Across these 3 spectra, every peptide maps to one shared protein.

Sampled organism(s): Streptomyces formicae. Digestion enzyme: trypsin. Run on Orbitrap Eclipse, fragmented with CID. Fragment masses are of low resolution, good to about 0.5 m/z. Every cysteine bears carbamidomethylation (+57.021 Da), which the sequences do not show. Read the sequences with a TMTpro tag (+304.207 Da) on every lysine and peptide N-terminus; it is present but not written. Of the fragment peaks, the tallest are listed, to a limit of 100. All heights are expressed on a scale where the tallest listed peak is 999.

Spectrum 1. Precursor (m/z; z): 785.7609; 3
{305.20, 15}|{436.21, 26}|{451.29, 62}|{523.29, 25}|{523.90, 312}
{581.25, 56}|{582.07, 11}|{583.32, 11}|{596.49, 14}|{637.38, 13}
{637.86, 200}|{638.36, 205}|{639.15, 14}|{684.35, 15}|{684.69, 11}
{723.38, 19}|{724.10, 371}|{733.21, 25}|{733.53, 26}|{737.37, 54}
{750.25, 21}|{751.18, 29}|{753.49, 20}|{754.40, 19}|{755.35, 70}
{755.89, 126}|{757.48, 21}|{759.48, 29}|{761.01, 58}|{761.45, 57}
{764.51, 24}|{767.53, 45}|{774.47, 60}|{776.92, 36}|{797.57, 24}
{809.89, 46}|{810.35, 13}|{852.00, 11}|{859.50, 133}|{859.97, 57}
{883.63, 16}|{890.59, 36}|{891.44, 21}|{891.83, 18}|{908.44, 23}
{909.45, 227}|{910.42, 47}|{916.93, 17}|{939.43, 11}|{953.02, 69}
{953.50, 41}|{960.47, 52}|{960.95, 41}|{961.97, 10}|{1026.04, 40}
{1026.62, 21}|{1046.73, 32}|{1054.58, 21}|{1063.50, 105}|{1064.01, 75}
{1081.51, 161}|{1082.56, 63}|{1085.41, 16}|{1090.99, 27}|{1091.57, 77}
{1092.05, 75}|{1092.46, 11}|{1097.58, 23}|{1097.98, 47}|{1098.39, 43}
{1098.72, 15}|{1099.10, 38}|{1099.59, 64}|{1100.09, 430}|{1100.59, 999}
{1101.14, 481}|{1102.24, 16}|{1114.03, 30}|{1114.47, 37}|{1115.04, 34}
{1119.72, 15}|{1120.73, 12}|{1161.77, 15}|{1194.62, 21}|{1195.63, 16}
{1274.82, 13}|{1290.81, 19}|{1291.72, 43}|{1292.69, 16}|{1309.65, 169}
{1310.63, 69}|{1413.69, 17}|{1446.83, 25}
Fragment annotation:
451.29 → y1
1046.73 → y3
523.90 → y3++
637.86 → y5++
1446.83 → y7
724.10 → y7++
809.89 → y9++
859.50 → y10++
960.47 → y12++
436.21 → b1
523.29 → b2
638.36 → b3
737.37 → b4
909.45 → b6
1081.51 → b8
1194.62 → b9
1309.65 → b10
953.02 → b12++
1063.50 → b8-H2O
910.42 → b6 isotope
1082.56 → b8 isotope
1195.63 → b9 isotope
1310.63 → b10 isotope
Call: MSDVGDGDIDYKK
Est. probability: 0.99

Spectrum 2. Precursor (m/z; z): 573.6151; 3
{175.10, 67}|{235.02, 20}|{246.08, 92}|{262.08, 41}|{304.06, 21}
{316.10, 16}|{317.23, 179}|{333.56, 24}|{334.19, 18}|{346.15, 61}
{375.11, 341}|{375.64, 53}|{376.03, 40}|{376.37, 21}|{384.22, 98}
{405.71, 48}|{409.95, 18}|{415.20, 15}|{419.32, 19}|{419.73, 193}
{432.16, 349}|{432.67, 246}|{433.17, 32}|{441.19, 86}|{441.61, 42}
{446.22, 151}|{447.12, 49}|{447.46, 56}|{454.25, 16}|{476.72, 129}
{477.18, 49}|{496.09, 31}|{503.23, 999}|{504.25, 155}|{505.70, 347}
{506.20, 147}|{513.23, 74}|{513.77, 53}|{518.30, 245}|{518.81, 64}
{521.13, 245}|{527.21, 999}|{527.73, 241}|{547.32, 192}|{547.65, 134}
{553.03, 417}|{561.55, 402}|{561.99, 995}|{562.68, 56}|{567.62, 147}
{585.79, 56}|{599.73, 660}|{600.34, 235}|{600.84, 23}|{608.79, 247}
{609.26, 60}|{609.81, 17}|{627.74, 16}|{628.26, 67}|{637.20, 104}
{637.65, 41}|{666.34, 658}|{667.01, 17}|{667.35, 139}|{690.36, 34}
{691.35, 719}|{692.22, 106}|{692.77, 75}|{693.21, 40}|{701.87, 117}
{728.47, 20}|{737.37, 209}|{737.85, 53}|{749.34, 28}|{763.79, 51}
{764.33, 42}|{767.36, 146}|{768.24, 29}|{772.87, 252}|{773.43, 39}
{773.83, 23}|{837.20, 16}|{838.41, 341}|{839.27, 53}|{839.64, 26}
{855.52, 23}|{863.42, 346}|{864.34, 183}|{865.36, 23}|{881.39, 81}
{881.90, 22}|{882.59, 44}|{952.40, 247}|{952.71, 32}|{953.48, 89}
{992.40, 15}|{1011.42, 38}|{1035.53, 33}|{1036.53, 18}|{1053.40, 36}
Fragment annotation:
175.10 → y1
246.08 → y2
317.23 → y3
446.22 → y4
503.23 → y5
666.34 → y6
767.36 → y7
384.22 → y7++
881.39 → y8
441.19 → y8++
376.37 → b1
691.35 → b4
838.41 → b5
419.73 → b5++
952.40 → b6
476.72 → b6++
527.21 → b7++
608.79 → b8++
701.87 → b10++
737.37 → b11++
772.87 → b12++
749.34 → y7-H2O
1035.53 → b7-H2O
518.30 → b7-H2O++
599.73 → b8-H2O++
637.20 → b9++ or y11++
567.62 → precursor-H2O+++
447.12 → y4 isotope
504.25 → y5 isotope
692.22 → b4 isotope
768.24 → y7 isotope
839.27 → b5 isotope
1036.53 → b7-H2O isotope
Call: AAEDFNTYGEAAR
Est. probability: 0.99

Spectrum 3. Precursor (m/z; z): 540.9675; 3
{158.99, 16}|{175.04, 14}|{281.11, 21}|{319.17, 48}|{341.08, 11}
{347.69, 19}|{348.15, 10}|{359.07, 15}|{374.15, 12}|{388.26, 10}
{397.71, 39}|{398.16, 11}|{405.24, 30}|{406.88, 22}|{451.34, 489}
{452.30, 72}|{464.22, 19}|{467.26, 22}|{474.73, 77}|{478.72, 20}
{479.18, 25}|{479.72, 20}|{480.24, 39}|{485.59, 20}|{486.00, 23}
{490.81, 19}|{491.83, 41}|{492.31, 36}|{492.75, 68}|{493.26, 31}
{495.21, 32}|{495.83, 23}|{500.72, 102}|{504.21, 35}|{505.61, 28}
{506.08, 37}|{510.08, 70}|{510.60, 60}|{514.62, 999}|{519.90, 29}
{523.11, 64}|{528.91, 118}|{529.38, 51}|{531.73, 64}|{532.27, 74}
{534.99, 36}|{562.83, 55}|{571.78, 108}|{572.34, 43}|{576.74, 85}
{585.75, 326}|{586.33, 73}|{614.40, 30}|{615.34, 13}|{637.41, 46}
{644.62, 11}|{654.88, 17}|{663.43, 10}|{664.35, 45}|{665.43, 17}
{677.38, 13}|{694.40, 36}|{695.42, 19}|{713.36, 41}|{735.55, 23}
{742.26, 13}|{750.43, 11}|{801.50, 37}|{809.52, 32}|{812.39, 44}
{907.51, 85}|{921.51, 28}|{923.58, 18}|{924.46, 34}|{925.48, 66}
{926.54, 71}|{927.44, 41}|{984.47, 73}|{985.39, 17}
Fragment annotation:
451.34 → y1
637.41 → y2
694.40 → y3
809.52 → y4
405.24 → y4++
713.36 → b4
812.39 → b5
984.47 → b7
585.75 → b8++
576.74 → b8-H2O++
452.30 → y1 isotope
985.39 → b7 isotope
Call: YGSTVDGWK
Est. probability: 0.99

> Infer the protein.
Xylose isomerase-like TIM barrel domain-containing protein (KY5_6940, A0A291QK58).

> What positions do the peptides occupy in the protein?
YGSTVDGWK (172-180), AAEDFNTYGEAAR (182-194), MSDVGDGDIDYKK (293-305).

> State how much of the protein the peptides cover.
Of 354 residues, they cover 35 (10%).